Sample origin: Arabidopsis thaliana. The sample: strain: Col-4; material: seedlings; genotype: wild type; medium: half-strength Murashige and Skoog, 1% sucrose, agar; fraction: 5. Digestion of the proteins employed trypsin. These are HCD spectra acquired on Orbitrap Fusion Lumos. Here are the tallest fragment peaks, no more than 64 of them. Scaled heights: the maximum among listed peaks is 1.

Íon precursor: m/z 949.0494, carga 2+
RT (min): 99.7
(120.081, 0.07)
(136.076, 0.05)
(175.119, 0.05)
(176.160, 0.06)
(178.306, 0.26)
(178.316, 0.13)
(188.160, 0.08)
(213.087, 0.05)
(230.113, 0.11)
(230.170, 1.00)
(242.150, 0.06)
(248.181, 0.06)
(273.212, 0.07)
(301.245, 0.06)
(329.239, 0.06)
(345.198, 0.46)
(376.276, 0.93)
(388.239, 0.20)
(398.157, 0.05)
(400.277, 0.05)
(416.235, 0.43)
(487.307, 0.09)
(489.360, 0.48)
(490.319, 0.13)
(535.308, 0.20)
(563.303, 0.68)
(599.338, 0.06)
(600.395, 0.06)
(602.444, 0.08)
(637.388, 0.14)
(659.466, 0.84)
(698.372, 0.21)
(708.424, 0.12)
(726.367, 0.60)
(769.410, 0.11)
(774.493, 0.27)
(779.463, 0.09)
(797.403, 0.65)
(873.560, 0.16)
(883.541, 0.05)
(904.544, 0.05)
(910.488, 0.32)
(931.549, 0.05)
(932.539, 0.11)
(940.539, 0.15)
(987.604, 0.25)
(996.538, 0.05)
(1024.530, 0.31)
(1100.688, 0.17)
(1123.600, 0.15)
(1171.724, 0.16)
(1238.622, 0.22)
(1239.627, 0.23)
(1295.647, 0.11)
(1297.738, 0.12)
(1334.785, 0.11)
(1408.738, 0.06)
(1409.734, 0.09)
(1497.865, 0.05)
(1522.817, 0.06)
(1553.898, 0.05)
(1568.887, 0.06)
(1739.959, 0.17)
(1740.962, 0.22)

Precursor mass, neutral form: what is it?
1896.084 Da, obtained as 2 × (m/z − 1.00728).

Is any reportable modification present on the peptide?
Yes (a TMT 6/10/11-plex tag on the N-terminus, deamidation on N9 and a TMT 6/10/11-plex tag on K13).

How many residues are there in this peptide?
13 residues in total.

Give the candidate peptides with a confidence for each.
(+229.16)-DAFYALNVN(+0.98)GILK(+229.16), almost certain

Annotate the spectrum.
376.276: y1 | 489.360: y2 | 602.444: y3 | 659.466: y4 | 774.493: y5 | 873.560: y6 | 987.604: y7 | 1100.688: y8 | 1171.724: y9 | 1334.785: y10 | 345.198: b1 | 416.235: b2 | 563.303: b3 | 726.367: b4 | 797.403: b5 | 910.488: b6 | 1024.530: b7 | 1123.600: b8 | 1238.622: b9 | 1295.647: b10 | 1408.738: b11 | 388.239: a2 | 535.308: a3 | 698.372: a4 | 769.410: a5 | 996.538: a7 | 940.539: prec-17(2+) | 120.081: immonium F | 136.076: immonium Y | 230.170: intact tag | 1239.627: b9 13C | 1409.734: b11 13C

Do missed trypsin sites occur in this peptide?
There are none.

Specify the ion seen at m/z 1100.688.
Peak m/z 1100.688 -> y8: the last 8 residues (LNVNGILK), charge 1+.

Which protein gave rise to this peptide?
Dolichyl-diphosphooligosaccharide--protein glycosyltransferase subunit 2 (RPN2, Q93Z16), residues 92 to 104; number of other genes with the same peptide: 5.